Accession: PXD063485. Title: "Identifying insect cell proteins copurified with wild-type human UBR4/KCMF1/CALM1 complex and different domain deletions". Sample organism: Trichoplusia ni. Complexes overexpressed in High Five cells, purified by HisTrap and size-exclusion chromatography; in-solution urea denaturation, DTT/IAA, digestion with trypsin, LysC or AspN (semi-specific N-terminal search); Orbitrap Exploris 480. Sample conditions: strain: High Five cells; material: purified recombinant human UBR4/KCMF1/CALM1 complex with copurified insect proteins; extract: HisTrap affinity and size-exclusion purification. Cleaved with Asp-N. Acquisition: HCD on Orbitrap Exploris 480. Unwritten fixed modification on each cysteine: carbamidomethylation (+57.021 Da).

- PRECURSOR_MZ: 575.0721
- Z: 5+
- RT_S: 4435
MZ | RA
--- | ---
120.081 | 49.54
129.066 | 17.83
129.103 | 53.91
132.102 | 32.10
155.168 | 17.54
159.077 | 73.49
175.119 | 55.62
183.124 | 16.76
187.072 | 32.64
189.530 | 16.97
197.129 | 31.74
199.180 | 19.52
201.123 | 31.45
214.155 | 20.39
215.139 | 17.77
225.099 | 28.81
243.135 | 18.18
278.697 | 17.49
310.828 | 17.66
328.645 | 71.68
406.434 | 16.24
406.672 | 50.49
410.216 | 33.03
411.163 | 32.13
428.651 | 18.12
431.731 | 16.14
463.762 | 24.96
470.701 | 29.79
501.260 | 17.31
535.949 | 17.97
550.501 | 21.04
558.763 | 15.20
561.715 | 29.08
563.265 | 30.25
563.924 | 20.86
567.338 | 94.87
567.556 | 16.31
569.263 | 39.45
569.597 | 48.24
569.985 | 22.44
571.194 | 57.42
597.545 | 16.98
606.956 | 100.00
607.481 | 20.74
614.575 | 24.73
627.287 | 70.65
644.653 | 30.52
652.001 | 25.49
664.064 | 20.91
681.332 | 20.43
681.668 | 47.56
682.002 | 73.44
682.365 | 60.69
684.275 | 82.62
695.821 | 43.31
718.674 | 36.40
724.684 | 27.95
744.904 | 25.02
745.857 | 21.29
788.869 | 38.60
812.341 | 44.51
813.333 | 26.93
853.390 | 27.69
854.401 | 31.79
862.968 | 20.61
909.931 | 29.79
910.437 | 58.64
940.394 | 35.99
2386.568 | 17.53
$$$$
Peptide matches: {"DASHCIQQILESVHHCHHN[Deamidated]GVVHR": "very high, 99%"}
Calculated monoisotopic mass: 2870.3201 Da
Error: +1.4 ppm
Share of listed intensity explained: 53%
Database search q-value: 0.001
Protein's organism: Trichoplusia ni
Neutral mass: 2870.324 Da
Identified fragments: a2 at 159.077 | y1 at 175.119 | b2 at 187.072 | internal LE-CO at 215.139 | internal SH at 225.099 | internal LE at 243.135 | b7++ at 406.672 | y7++ at 410.216 | b4 at 411.163 | b8++ at 470.701 | y9++ at 558.763 | y5 at 567.338 | y14+++ at 569.263 | y14+++ 13C at 569.597 | b5 at 571.194 | y15+++ at 606.956 | y10++ at 627.287 | y16+++ at 644.653 | y6 at 682.365 | b6 at 684.275 | y11++ at 695.821 | y13++ at 788.869 | b7 at 812.341 | y14++ at 853.390 | y15++ at 909.931 | y15++ 13C at 910.437 | b8 at 940.394